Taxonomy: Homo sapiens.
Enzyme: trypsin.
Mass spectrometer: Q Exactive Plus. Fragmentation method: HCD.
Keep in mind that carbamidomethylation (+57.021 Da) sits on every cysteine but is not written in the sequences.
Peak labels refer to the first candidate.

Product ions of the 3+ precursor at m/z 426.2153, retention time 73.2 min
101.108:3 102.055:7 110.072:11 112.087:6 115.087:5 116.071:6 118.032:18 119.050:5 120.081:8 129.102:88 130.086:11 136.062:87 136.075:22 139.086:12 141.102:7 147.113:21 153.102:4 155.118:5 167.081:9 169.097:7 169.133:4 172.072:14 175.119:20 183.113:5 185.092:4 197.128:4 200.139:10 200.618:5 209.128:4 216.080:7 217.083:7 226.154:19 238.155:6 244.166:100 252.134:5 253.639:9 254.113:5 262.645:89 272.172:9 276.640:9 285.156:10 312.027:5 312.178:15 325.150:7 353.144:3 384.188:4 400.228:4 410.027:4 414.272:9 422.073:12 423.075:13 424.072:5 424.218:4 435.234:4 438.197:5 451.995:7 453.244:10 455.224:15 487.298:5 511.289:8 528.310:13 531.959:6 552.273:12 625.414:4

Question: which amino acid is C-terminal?
K = lysine.

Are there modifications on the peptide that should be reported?
Yes, it has phosphorylation on S5.

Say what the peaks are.
y1 147.11; y2 244.17; y4 414.27; y5 528.31; b2 200.14; y1-H2O 129.10; y1-NH3 130.09; y2-H2O 226.15; y5-NH3 511.29; b2-NH3 183.11; b4-NH3²⁺ 185.09; b5-H3PO4 455.22; b6-H3PO4 552.27; b6-H3PO4²⁺ 276.64; internal NGL 285.16; K immonium 101.11

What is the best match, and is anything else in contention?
{"AKADS[Phospho]PVNGLPK": "99%"}

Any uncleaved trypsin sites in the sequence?
1 skipped, after K2.

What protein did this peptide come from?
Cyclin-L2 (CCNL2, Q96S94), residues 365 to 376.